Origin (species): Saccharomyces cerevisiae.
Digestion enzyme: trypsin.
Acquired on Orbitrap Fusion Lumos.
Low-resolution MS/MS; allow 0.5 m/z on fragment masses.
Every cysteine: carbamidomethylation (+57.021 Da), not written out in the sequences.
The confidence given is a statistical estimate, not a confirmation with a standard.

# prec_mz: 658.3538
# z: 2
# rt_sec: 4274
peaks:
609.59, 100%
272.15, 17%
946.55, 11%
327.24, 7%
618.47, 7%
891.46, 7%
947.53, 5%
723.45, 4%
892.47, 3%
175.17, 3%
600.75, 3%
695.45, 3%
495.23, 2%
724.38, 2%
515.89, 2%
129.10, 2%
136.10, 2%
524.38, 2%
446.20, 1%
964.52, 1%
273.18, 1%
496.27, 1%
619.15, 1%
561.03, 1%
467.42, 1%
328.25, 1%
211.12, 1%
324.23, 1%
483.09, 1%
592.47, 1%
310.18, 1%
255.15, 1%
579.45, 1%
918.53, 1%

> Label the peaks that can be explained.
- 175.17: y1 +R
- 272.15: y2 +P
- 327.24: b3 +VAR
- 723.45: b7
- 891.46: y9-H3PO4
- 946.55: b10-H3PO4
- 695.45: a7
- 609.59: prec-H3PO4(2+)
- 724.38: b7+i
- 947.53: b10-H3PO4+i

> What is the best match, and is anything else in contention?
VARPLSVPGS(ph)PR (probable)

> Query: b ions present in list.
b3 and b7.